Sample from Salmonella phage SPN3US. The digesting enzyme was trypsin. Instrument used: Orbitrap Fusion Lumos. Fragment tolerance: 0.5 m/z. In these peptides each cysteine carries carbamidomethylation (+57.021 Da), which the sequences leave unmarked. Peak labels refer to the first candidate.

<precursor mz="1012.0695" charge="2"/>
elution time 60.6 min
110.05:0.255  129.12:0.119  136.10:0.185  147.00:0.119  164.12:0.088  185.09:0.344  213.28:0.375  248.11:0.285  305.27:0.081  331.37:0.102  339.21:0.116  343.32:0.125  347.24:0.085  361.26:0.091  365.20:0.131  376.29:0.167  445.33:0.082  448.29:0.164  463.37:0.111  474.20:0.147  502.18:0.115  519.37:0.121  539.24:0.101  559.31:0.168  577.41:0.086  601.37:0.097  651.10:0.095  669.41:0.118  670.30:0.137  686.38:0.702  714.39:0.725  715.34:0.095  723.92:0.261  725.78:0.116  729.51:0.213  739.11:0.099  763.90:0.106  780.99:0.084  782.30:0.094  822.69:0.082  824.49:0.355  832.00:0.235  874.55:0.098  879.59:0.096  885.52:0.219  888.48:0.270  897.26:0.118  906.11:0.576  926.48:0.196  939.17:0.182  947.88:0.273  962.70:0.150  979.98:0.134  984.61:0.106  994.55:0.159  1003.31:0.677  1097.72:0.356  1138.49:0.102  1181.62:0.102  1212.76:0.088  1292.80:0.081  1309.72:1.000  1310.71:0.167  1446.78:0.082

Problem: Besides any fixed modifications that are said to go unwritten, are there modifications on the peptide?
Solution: No, none to report.

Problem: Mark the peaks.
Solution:
- 147.00: y1 +K
- 248.11: y2 +T
- 361.26: y3 +I
- 448.29: y4 +S
- 519.37: y5 +A
- 729.51: y7 +PI
- 885.52: y8 +R
- 984.61: y9 +V
- 1097.72: y10 +L
- 1212.76: y11 +D
- 1309.72: y12 +P
- 1446.78: y13 +H
- 723.92: y13++
- 780.99: y14++ +N
- 824.49: y15++ +S
- 906.11: y16++ +Y
- 962.70: y17++ +I
- 213.28: b2 +VI
- 376.29: b3 +Y
- 463.37: b4 +S
- 577.41: b5 +N
- 714.39: b6 +H
- 926.48: b8 +PD
- 1138.49: b10 +LV
- 832.00: b15++
- 888.48: b16++ +I
- 939.17: b17++ +T
- 129.12: y1-H2O
- 343.32: y3-H2O
- 1292.80: y12-NH3
- 445.33: b4-H2O
- 559.31: b5-H2O
- 185.09: a2
- 686.38: a6
- 1003.31: p-H2O++
- 110.05: H immonium
- 136.10: Y immonium
- 715.34: b6 isotope
- 1310.71: y12 isotope

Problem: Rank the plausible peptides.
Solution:
1) VIYSNHPDLVRPIASITK, 99%

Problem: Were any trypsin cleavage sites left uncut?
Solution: None were missed.

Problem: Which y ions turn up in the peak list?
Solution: y1, y2, y3, y4, y5, y7, y8, y9, y10, y11, y12, y13, y14, y15, y16 and y17.